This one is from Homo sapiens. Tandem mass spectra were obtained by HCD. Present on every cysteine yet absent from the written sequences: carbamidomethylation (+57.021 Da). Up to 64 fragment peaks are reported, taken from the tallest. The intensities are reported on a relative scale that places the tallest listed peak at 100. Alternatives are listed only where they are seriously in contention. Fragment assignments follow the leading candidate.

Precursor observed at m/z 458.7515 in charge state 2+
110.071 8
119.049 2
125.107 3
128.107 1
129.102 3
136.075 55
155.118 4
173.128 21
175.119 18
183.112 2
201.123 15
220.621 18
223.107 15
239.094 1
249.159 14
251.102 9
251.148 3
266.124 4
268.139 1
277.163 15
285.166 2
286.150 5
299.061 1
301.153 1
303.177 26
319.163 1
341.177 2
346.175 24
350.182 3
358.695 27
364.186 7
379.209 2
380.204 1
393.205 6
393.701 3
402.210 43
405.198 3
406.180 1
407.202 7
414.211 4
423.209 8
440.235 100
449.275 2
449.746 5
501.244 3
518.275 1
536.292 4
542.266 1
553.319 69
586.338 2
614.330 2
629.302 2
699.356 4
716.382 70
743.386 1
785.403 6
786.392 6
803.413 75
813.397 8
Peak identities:
* 175.119 = y1
* 303.177 = y2
* 440.235 = y3
* 553.319 = y4
* 277.163 = y4(2+)
* 716.382 = y5
* 358.695 = y5(2+)
* 803.413 = y6
* 402.210 = y6(2+)
* 201.123 = b2
* 364.186 = b3
* 614.330 = b5
* 285.166 = y2-H2O
* 286.150 = y2-NH3
* 423.209 = y3-NH3
* 536.292 = y4-NH3
* 699.356 = y5-NH3
* 350.182 = y5-NH3(2+)
* 785.403 = y6-H2O
* 786.392 = y6-NH3
* 393.205 = y6-H2O(2+)
* 393.701 = y6-NH3(2+)
* 183.112 = b2-H2O
* 346.175 = b3-H2O
* 173.128 = a2
* 449.746 = precursor-H2O(2+)
* 223.107 = int SY-CO
* 251.102 = int SY
* 251.148 = int IH
* 266.124 = int HQ
* 379.209 = int IHQ
* 414.211 = int YIH
* 501.244 = int SYIH
* 110.071 = imm(H)
* 136.075 = imm(Y)
Peptide: LSYIHQR (secure)
Chemical formula: C41H65N13O11; Precursor error: -4.6 ppm; Share of listed intensity explained: 89%; From protein: Cyclin-dependent kinase 14 (CDK14, O94921); Location: 244-250; Order taken from the database: none